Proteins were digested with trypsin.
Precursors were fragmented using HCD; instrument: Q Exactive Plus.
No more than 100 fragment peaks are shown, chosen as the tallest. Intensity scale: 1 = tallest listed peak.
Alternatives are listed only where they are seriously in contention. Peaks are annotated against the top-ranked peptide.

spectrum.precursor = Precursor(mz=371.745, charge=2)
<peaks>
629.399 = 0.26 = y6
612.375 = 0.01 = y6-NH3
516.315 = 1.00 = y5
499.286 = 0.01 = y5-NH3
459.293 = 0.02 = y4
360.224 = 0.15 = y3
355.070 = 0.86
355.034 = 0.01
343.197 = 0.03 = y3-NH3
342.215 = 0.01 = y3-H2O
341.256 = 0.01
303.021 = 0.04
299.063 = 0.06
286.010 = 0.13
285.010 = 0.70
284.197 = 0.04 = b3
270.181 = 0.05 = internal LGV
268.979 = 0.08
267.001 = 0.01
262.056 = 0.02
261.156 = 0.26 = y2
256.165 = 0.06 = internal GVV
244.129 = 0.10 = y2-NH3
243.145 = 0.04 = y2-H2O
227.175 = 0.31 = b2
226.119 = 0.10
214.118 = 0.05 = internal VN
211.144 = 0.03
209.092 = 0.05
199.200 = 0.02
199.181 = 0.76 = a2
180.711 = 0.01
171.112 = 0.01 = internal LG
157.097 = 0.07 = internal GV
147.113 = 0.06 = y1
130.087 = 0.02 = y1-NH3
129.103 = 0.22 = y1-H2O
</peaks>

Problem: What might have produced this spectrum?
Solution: LLGVVNK (99%)

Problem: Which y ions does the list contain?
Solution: y1, y2, y3, y4, y5 and y6.

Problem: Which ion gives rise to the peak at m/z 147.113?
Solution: m/z 147.113 = y1; the last residue (K), charge 1+.